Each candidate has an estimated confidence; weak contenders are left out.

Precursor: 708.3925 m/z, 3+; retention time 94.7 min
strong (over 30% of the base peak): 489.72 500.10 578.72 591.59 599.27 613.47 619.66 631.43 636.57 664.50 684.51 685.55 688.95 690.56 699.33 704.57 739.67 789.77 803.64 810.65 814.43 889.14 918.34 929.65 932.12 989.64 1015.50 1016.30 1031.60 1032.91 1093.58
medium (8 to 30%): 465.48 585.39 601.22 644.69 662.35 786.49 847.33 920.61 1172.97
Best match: RVEVGLTYIYGIGRPTSNK
Confidence: 90%
Modifications: none
Chemical formula: C95H155N27O28
Mass error: +1.0 ppm
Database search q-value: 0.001
Protein: Small ribosomal subunit protein uS13 (rpsM, A0A4P9C8H4)
Location: 14-32
Species: Eubacterium maltosivorans
Precursor neutral mass: 2122.156 Da
Order taken from the database: R1-Y8, G11-R14, P15-S17, N18-K19
Peak identities: 465.48 is y9++ | 789.77 is b14++ | 918.34 is b8 | 929.65 is y9 | 932.12 is b17++ | 1031.60 is b9

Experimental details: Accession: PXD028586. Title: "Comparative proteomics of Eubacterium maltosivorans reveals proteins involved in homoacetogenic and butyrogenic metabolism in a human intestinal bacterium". Derived from Eubacterium maltosivorans. Recorded for this sample: material: cells; time: late exponential phase. The proteins were cleaved with trypsin. MS/MS on LTQ Orbitrap, fragmentation by CID. Low-resolution MS/MS; allow 0.5 m/z on fragment masses.